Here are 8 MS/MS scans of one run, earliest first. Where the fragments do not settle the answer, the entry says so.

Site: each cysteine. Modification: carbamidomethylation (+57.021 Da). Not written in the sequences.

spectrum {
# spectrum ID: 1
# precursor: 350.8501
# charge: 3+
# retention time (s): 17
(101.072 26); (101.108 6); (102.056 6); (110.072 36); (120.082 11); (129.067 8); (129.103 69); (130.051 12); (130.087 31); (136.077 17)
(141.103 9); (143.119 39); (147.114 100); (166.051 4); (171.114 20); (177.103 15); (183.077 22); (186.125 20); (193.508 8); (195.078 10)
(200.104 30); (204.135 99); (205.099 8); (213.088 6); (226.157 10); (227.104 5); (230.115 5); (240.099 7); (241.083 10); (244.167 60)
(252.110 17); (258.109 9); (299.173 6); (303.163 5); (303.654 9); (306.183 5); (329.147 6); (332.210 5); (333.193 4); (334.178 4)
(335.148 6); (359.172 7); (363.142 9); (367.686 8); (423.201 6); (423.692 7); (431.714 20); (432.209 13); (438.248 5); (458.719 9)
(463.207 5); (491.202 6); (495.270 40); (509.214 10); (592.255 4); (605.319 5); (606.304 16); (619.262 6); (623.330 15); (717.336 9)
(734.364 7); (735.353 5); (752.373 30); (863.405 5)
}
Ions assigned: 147.114 is y1, 244.167 is y2, 438.248 is y4, 495.270 is y5, 623.330 is y6, 752.373 is y7, 171.114 is b2, 299.173 is b3, 129.103 is y1-18, 130.087 is y1-17, 226.157 is y2-18, 606.304 is y6-17, 303.654 is y6-17^2, 734.364 is y7-18, 735.353 is y7-17, 367.686 is y7-18^2, 863.405 is y8-17, 431.714 is y8-18^2, 432.209 is y8-17^2, 143.119 is a2, 200.104 is internal-AQ, 230.115 is internal-QE-28, 240.099 is internal-QE-18, 252.110 is internal-GGH, 258.109 is internal-QE, 329.147 is internal-AQE, 101.072 is imm. Q, 101.108 is imm. K, 102.056 is imm. E, 110.072 is imm. H
Likeliest peptide: VAQEQGGHPK - 0.99
Mods: none | Protein match: Myosin-14 (MYH14, Q7Z406) | Residues: 572-581 | Stretches of unproven order: V1-A2, G7-H8

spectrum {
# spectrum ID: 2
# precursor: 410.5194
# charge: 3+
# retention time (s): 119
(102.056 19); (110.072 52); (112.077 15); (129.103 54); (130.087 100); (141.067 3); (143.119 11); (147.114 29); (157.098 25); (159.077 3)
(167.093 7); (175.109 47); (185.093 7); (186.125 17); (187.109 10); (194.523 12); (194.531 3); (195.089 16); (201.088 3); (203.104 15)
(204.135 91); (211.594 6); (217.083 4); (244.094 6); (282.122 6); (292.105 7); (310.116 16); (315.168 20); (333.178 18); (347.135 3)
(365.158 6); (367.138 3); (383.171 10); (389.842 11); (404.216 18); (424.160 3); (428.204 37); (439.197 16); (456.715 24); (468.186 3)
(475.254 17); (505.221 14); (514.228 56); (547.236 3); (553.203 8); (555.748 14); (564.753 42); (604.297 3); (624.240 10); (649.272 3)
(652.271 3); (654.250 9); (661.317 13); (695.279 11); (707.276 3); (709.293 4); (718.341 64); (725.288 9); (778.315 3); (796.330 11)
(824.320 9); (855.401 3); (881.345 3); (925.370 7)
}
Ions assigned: 147.114 is y1, 204.135 is y2, 333.178 is y3, 167.093 is y3^2, 404.216 is y4, 475.254 is y5, 604.297 is y6, 661.317 is y7, 718.341 is y8, 855.401 is y9, 428.204 is y9^2, 456.715 is y10^2, 514.228 is y11^2, 564.753 is y12^2, 203.104 is b2, 129.103 is y1-18, 130.087 is y1-17, 186.125 is y2-18, 187.109 is y2-17, 315.168 is y3-18, 505.221 is y11-18^2, 555.748 is y12-18^2, 185.093 is b2-18, 175.109 is a2, 195.089 is internal-GH, 201.088 is internal-EA, 217.083 is internal-TN[+0.9840], 244.094 is internal-GGE, 310.116 is internal-N[+0.9840]GH, 367.138 is internal-N[+0.9840]GHG, 102.056 is imm. E, 110.072 is imm. H
Likeliest peptide: TTN[+0.9840]GHGGEAAEGK - 0.99
Mods: deamidation on N3 | Protein match: Tripartite motif-containing protein 29 (TRIM29, Q14134) | Residues: 42-54 | Stretches of unproven order: none

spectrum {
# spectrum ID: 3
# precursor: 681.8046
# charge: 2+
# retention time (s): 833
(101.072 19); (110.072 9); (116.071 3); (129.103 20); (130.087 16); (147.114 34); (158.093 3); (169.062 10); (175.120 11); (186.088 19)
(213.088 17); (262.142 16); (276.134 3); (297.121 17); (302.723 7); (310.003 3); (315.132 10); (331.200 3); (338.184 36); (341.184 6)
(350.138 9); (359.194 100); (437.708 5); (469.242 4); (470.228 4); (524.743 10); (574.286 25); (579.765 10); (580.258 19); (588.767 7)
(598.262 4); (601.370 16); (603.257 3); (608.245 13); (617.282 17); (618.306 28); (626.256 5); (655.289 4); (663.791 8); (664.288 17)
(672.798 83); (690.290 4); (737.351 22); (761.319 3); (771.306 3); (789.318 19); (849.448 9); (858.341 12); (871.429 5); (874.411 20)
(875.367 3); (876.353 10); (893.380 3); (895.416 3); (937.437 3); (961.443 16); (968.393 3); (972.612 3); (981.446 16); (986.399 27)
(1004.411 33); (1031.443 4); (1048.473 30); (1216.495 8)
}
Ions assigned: 147.114 is y1, 262.142 is y2, 359.194 is y3, 574.286 is y5, 737.351 is y6, 874.411 is y7, 437.708 is y7^2, 961.443 is y8, 1048.473 is y9, 524.743 is y9^2, 588.767 is y10^2, 617.282 is y11^2, 315.132 is b3, 626.256 is b6, 789.318 is b7, 876.353 is b8, 1004.411 is b9, 1216.495 is b11, 129.103 is y1-18, 130.087 is y1-17, 341.184 is y3-18, 469.242 is y4-18, 470.228 is y4-17, 1031.443 is y9-17, 579.765 is y10-18^2, 580.258 is y10-17^2, 169.062 is b2-18, 297.121 is b3-18, 608.245 is b6-18, 771.306 is b7-18, 858.341 is b8-18, 986.399 is b9-18, 598.262 is a6, 672.798 is precursor-18^2, 158.093 is internal-GQ-28, 186.088 is internal-GQ, 213.088 is internal-PD, 101.072 is imm. Q, 110.072 is imm. H
Likeliest peptide: Q[+0.9840]GQSSHYSQPDK - 0.99
Mods: deamidation on Q1 | Protein match: Repetin (RPTN, Q6XPR3) | Residues: 469-480 | Stretches of unproven order: none

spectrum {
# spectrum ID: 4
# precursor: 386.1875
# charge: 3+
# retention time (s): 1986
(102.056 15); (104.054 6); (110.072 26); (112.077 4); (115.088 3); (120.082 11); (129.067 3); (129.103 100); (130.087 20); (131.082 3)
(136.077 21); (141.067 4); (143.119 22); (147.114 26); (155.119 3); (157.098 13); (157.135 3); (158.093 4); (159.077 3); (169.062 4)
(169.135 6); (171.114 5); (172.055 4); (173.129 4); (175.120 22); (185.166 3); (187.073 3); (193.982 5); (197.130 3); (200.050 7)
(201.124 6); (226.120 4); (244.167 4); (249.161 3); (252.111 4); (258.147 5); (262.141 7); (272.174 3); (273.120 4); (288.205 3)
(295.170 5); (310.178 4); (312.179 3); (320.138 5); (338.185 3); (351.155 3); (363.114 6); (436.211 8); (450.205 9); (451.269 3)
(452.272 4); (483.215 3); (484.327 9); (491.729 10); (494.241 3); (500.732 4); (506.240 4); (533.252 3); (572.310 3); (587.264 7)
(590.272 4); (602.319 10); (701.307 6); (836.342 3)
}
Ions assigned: 147.114 is y1, 262.141 is y2, 450.205 is y4, 587.264 is y5, 701.307 is y6, 351.155 is y6^2, 436.211 is y8^2, 500.732 is y9^2, 157.098 is b2, 130.087 is y1-17, 491.729 is y9-18^2, 129.103 is a2, 258.147 is a3, 143.119 is internal-GL-28, 159.077 is internal-Q[+0.9840]G-28, 171.114 is internal-GL, 187.073 is internal-Q[+0.9840]G, 252.111 is internal-NH, 104.054 is imm. M, 110.072 is imm. H
Likeliest peptide: GVQ[+0.9840]GLNHGMDK - 0.99
Mods: deamidation on Q3 | Protein match: Suprabasin (SBSN, Q6UWP8) | Residues: 86-96 | Stretches of unproven order: G1-V2, G4-L5, G8-M9

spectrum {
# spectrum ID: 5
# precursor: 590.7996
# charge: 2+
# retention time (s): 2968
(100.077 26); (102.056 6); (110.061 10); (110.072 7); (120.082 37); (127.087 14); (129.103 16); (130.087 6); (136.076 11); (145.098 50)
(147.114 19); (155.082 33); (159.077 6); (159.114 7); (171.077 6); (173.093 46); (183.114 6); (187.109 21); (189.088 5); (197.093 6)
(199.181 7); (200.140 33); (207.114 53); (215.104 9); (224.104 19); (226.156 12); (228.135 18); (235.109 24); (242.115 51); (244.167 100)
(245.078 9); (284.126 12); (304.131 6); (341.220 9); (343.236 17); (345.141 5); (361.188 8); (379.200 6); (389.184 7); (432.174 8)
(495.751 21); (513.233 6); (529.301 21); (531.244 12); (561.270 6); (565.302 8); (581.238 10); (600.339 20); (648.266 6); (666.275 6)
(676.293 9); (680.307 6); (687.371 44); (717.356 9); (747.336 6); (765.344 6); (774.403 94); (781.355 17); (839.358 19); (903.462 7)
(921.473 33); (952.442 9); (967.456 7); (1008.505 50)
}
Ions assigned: 147.114 is y1, 244.167 is y2, 343.236 is y3, 529.301 is y5, 600.339 is y6, 687.371 is y7, 774.403 is y8, 921.473 is y9, 1008.505 is y10, 173.093 is b2, 129.103 is y1-18, 130.087 is y1-17, 226.156 is y2-18, 903.462 is y9-18, 495.751 is y10-18^2, 155.082 is b2-18, 242.115 is b3-18, 389.184 is b4-18, 145.098 is a2, 159.077 is internal-SA, 171.077 is internal-TS-18, 189.088 is internal-TS, 207.114 is internal-SF-28, 235.109 is internal-SF, 345.141 is internal-SAGE, 102.056 is imm. E, 120.082 is imm. F
Likeliest peptide: ATSFSSAGEVPK - 0.99
Mods: none | Protein match: Zinc finger protein 185 (ZNF185, O15231) | Residues: 62-73 | Stretches of unproven order: A1-T2, G8-E9
Another precursor seems to contribute: DVSVTVGM[+15.9949]DSR [z=2] - 215.104 is b2, 581.238 is y5, 680.307 is y6, 781.355 is y7, 967.456 is y9

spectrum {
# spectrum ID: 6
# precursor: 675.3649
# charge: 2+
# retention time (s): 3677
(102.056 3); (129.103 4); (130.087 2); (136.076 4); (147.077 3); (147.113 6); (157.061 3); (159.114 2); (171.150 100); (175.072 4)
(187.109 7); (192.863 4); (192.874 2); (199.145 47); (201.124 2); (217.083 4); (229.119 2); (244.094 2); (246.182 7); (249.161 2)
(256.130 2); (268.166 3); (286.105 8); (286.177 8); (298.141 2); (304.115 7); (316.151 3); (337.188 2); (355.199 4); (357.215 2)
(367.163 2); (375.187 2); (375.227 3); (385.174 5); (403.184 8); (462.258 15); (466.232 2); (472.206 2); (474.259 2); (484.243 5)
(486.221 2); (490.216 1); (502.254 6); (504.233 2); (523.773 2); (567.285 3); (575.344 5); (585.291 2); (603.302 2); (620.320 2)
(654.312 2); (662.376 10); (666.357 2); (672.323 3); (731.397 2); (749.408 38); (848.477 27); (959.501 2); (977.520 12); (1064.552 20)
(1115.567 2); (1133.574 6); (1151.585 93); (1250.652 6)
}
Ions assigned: 147.113 is y1, 246.182 is y2, 375.227 is y3, 462.258 is y4, 575.344 is y5, 662.376 is y6, 749.408 is y7, 848.477 is y8, 977.520 is y9, 1064.552 is y10, 1151.585 is y11, 1250.652 is y12, 199.145 is b2, 286.177 is b3, 502.254 is b5, 129.103 is y1-18, 130.087 is y1-17, 357.215 is y3-18, 731.397 is y7-18, 959.501 is y9-18, 523.773 is y10-18^2, 1133.574 is y11-18, 567.285 is y11-18^2, 268.166 is b3-18, 355.199 is b4-18, 484.243 is b5-18, 171.150 is a2, 474.259 is a5, 666.357 is precursor-18^2, 147.077 is internal-SS-28, 157.061 is internal-SS-18, 159.114 is internal-VS-28, 175.072 is internal-SS, 187.109 is internal-VS, 201.124 is internal-SI, 217.083 is internal-SQ[+0.9840], 229.119 is internal-Q[+0.9840]V, 286.105 is internal-SSQ[+0.9840]-18, 298.141 is internal-SQ[+0.9840]V-18, 304.115 is internal-SSQ[+0.9840], 316.151 is internal-SQ[+0.9840]V, 375.187 is internal-SSIS, 403.184 is internal-VSSQ[+0.9840], 102.056 is imm. E
Likeliest peptide: VVSSQ[+0.9840]VSSISEVK - 0.99
Mods: deamidation on Q5 | Protein match: Keratin, type I cytoskeletal 24 (KRT24, Q2M2I5) | Residues: 511-523 | Stretches of unproven order: none

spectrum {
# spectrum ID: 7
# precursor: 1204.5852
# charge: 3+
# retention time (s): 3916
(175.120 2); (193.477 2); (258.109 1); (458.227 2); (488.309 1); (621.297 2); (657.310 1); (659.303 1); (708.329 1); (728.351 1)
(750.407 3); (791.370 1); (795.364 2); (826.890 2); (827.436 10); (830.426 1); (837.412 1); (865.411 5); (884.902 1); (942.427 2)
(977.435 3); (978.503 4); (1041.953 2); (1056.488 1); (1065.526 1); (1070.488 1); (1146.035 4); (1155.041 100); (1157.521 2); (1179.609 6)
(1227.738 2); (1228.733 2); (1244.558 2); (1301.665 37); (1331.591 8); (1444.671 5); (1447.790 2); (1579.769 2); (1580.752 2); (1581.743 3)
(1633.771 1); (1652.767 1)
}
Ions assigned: 175.120 is y1, 621.297 is y6, 708.329 is y7, 795.364 is y8, 942.427 is y9, 1070.488 is y10, 1157.521 is y11, 1244.558 is y12, 1331.591 is y13, 1444.671 is y14, 1581.743 is y15, 791.370 is y15^2, 1652.767 is y16, 826.890 is y16^2, 977.435 is y19^2, 1041.953 is y20^2, 1155.041 is y22^2, 1146.035 is y22-18^2, 258.109 is internal-EQ
Likeliest peptide: [+43.0058]-LEQEIATYRRLLEGEDAHLSSSQFSSGSQSSR - 0.90
Mods: carbamylation on the N-terminus | Protein match: Keratin, type I cytoskeletal 14 (KRT14, P02533) | Residues: 408-439 | Stretches of unproven order: L1-R10, G14-D16, G27-S31

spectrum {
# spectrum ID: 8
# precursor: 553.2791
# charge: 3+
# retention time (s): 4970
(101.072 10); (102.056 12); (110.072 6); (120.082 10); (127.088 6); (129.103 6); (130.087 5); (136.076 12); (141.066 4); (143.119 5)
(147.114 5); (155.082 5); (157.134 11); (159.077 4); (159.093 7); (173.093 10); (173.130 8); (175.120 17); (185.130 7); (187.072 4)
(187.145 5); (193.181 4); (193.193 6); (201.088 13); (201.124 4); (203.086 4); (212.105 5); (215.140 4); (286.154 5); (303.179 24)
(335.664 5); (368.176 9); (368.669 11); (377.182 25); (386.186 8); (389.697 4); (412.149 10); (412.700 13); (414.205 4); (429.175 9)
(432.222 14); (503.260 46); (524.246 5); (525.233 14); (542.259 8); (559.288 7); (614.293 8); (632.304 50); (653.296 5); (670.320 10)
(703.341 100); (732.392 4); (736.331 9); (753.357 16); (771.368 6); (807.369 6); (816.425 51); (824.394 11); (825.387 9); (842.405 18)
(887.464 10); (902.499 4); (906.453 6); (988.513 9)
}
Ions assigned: 175.120 is y1, 303.179 is y2, 432.222 is y3, 503.260 is y4, 632.304 is y5, 703.341 is y6, 816.425 is y7, 887.464 is y8, 988.513 is y9, 429.175 is b4, 542.259 is b5, 670.320 is b6, 771.368 is b7, 842.405 is b8, 286.154 is y2-17, 614.293 is y5-18, 412.149 is b4-17, 524.246 is b5-18, 525.233 is b5-17, 653.296 is b6-17, 753.357 is b7-18, 824.394 is b8-18, 101.072 is a1, 155.082 is internal-TA-18, 157.134 is internal-AI-28, 159.077 is internal-N[+0.9840]A-28, 173.093 is internal-TA, 185.130 is internal-AI, 187.072 is internal-N[+0.9840]A, 201.088 is internal-AE, 102.056 is imm. E
Likeliest peptide: QN[+0.9840]ANLQTAIAEAEQR - 0.65 or QNAN[+0.9840]LQTAIAEAEQR - 0.35
Localization is not certain.
Protein match: Keratin, type II cytoskeletal 2 oral (KRT76, Q01546) | Residues: 421-435

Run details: Sample: Homo sapiens. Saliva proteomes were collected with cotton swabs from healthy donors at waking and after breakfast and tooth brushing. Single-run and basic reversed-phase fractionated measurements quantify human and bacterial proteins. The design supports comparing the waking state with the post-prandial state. Conditions of this sample: material: saliva; clinical group: healthy. Protease: trypsin. Ions fragmented via HCD.